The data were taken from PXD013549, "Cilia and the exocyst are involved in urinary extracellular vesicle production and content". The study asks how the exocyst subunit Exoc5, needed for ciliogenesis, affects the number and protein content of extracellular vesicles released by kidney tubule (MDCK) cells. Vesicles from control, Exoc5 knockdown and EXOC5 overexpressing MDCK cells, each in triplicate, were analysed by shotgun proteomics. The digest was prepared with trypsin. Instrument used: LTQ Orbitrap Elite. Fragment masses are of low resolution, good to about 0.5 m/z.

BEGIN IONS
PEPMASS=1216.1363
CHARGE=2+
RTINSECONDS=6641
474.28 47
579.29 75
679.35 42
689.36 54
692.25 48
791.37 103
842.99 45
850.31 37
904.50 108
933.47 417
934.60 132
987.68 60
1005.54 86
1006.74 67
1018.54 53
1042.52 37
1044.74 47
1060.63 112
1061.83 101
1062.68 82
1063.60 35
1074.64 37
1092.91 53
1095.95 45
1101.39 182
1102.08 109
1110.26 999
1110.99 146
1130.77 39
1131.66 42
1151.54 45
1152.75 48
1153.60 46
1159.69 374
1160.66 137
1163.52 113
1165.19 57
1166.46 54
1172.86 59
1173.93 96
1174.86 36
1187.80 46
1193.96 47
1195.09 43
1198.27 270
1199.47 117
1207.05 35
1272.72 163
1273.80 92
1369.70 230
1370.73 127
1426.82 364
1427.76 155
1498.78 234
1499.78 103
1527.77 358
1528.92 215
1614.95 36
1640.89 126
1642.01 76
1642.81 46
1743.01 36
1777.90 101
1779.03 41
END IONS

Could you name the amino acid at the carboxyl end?
The residue is arginine (R).

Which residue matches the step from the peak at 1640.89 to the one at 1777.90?
Between the peaks lies a gap of 137.01, matching histidine (H), for which the residue mass is 137.06.

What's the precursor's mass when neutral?
Subtract 1.00728 from the m/z and multiply the result by 2: 2430.258 Da.

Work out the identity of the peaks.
{"y4": 474.28, "y6": 689.36, "y8": 933.47, "y13": 1426.82, "y14": 1527.77, "y15": 1640.89, "y16": 1777.90, "y20²⁺": 1110.26, "b7": 791.37, "b8": 904.50, "b9": 1005.54, "b14": 1498.78, "b16": 1743.01, "a11": 1131.66, "b11 or y10": 1159.69, "b12 or y11": 1272.72, "y12 or b13": 1369.70, "p-H2O²⁺": 1207.05, "y8 13C": 934.60, "b9 13C": 1006.74, "y13 13C": 1427.76, "b14 13C": 1499.78, "y14 13C": 1528.92, "y15 13C": 1642.01, "y16 13C": 1779.03}

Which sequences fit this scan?
VIPSQEHLTGPLPEPFTNGEIR
Reliability: very high
Alternatives: nothing close

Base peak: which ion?
That peak, m/z 1110.26, is y20²⁺: the last 20 residues (PSQEHLTGPLPEPFTNGEIR), charge 2+.

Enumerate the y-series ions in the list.
y4, y6, y8, y13, y14, y15, y16 and y20.